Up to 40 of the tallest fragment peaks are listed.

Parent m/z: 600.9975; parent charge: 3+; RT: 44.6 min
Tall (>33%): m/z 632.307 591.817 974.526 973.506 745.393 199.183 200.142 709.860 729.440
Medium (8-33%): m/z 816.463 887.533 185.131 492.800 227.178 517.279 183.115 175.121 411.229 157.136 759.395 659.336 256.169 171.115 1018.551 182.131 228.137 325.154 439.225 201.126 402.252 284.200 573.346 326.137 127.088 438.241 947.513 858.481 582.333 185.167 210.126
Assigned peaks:
* 175.121 = y1
* 659.336 = y12++
* 709.860 = y13++
* 759.395 = y14++
* 171.115 = b2
* 284.200 = b3
Shortlist: {"VAIVTGPVEHAINGMHR": "fairly confident, 90%"}
Modifications: none | Mass error: +13.4 ppm | Matched intensity: 13% | Bond coverage: 5 of 16 | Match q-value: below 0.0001 | Precursor neutral mass: 1799.971 Da | Stretches of unproven order: V1-A2, G6-H16

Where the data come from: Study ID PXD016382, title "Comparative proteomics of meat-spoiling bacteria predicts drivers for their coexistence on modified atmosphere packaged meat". The sample: material: bacterial cells; medium: meat simulation medium; time: exponential growth phase. Peptides were generated by digestion with trypsin. Acquired on Q Exactive HF-X with HCD.